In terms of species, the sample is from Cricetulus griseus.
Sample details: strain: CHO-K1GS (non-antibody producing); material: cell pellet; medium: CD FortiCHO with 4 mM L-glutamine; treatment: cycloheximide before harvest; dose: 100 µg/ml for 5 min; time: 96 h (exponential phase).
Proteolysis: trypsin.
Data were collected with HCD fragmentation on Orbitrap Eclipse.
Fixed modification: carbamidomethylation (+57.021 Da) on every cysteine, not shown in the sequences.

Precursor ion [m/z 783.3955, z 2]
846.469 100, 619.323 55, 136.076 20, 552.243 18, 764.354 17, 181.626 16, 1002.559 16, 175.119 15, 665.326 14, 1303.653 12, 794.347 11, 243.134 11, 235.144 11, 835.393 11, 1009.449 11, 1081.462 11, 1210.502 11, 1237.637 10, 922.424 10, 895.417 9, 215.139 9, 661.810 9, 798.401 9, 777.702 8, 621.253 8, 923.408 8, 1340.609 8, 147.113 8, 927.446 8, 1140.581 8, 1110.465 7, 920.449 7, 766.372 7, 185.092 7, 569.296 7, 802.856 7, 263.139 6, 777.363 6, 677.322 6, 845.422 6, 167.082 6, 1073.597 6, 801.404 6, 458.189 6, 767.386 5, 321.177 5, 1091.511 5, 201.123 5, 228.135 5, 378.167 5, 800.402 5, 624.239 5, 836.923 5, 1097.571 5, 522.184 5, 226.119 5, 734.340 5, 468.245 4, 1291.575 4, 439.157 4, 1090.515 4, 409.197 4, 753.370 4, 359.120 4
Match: YVDDAGVPVSSTISR (near certain)
Modified residues: none
Molecular formula: C67H108N18O25
Share of listed intensity explained: 33%
Bonds covered: 8 of 14
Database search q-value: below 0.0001
Order taken from the database: Y1-V2, P8-S11, T12-S14
Peak annotations:
136.08: immonium Y
175.12: y1
228.14: internal AGV
235.14: a2
263.14: b2
359.12: internal DDAG
378.17: b3
621.25: b6
846.47: y8
1002.56: y10
1073.60: y11
1090.52: b11
1091.51: b11 iso1
1303.65: y13
Likely also present: HGDEIITSTTSNYETQTFSSK, charge 3, m/z 782.70; its peaks: y1 147.11, y3 321.18, b4 439.16, y4 468.25, b5 552.24, y5 569.30, b6 665.33, b7 766.37, y7 798.40, y8 927.45, y11 1291.58